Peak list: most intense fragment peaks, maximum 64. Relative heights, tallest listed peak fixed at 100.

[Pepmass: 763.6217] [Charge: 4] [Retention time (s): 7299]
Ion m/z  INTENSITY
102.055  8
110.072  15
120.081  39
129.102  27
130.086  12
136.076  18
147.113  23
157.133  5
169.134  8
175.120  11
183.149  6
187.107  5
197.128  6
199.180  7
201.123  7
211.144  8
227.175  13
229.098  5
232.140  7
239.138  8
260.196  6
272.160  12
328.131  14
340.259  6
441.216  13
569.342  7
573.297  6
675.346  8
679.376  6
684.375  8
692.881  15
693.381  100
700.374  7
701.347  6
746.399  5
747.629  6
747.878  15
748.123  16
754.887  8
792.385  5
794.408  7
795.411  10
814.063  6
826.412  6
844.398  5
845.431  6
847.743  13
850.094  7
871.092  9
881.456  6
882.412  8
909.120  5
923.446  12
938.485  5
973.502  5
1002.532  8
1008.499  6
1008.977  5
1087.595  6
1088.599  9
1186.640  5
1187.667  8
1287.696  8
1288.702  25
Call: C(pyrocam)LALATHDNPLKREEM(ox)HLEDSANFIK
Match confidence: speculative
Observed mass: 3050.458 Da
Interpreted peaks: 102.06 [Imm-E], 110.07 [Imm-H], 120.08 [Imm-F], 129.10 [y1-H2O], 130.09 [y1-NH3], 147.11 [y1], 229.10 [a2], 260.20 [y2], 328.13 [b3], 441.22 [b4], 679.38 [y6], 794.41 [y7], 844.40 [b22³⁺], 871.09 [y22³⁺], 882.41 [b23³⁺], 923.45 [y8]

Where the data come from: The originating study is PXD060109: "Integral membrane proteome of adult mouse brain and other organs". Species of origin: Mus musculus. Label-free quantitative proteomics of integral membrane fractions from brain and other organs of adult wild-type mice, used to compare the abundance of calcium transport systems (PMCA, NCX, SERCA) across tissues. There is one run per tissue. Sample conditions: genotype: wild type; material: heart; extract: integral membrane fraction (carbonate-extracted); time: adult. Proteolysis: trypsin.